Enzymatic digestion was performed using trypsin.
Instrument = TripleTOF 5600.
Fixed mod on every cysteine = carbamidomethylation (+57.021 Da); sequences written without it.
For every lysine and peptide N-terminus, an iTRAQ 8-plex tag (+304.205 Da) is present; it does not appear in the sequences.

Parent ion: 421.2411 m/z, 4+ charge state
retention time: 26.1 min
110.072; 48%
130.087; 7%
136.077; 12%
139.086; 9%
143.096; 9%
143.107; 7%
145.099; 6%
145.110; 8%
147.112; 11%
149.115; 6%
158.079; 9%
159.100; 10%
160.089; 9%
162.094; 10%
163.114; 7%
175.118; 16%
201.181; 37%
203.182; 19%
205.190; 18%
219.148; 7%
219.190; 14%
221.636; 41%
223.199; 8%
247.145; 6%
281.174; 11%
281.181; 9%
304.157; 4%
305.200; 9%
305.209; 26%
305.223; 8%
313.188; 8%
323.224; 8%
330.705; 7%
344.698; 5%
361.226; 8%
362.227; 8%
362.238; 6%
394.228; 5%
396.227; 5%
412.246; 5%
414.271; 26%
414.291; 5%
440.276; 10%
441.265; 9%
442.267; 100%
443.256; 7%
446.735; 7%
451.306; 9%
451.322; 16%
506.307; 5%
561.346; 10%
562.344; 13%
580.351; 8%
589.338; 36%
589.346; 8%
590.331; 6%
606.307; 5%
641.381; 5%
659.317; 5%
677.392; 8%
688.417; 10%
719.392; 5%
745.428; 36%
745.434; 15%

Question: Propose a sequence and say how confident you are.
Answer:
1. HFVGM(ox)LPEK, 99%

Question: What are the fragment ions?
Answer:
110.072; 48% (imm. H)
130.087; 7% (?)
136.077; 12% (?)
139.086; 9% (?)
143.096; 9% (?)
143.107; 7% (?)
145.099; 6% (?)
145.110; 8% (?)
147.112; 11% (?)
149.115; 6% (?)
158.079; 9% (?)
159.100; 10% (?)
160.089; 9% (?)
162.094; 10% (?)
163.114; 7% (?)
175.118; 16% (?)
201.181; 37% (?)
203.182; 19% (?)
205.190; 18% (?)
219.148; 7% (FV-CO internal)
219.190; 14% (?)
221.636; 41% (b1²⁺)
223.199; 8% (?)
247.145; 6% (FV internal)
281.174; 11% (?)
281.181; 9% (?)
304.157; 4% (?)
305.200; 9% (?)
305.209; 26% (cleaved tag)
305.223; 8% (?)
313.188; 8% (?)
323.224; 8% (?)
330.705; 7% (?)
344.698; 5% (?)
361.226; 8% (?)
362.227; 8% (?)
362.238; 6% (?)
394.228; 5% (?)
396.227; 5% (?)
412.246; 5% (?)
414.271; 26% (a1)
414.291; 5% (?)
440.276; 10% (?)
441.265; 9% (?)
442.267; 100% (b1)
443.256; 7% (?)
446.735; 7% (b5²⁺)
451.306; 9% (?)
451.322; 16% (y1)
506.307; 5% (?)
561.346; 10% (a2)
562.344; 13% (y2-H2O)
580.351; 8% (y2)
589.338; 36% (b2)
589.346; 8% (?)
590.331; 6% (?)
606.307; 5% (?)
641.381; 5% (?)
659.317; 5% (?)
677.392; 8% (?)
688.417; 10% (b3)
719.392; 5% (?)
745.428; 36% (b4)
745.434; 15% (?)

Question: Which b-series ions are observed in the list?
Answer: b1, b2, b3, b4 and b5.

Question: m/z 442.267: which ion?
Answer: The m/z 442.267 peak is b1, meaning the first residue (H), charge 1+.

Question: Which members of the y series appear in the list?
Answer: y1 and y2.

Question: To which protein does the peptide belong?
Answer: ADF-H domain-containing protein (DSTN, A0ABI7VVZ3), residues 87 to 95.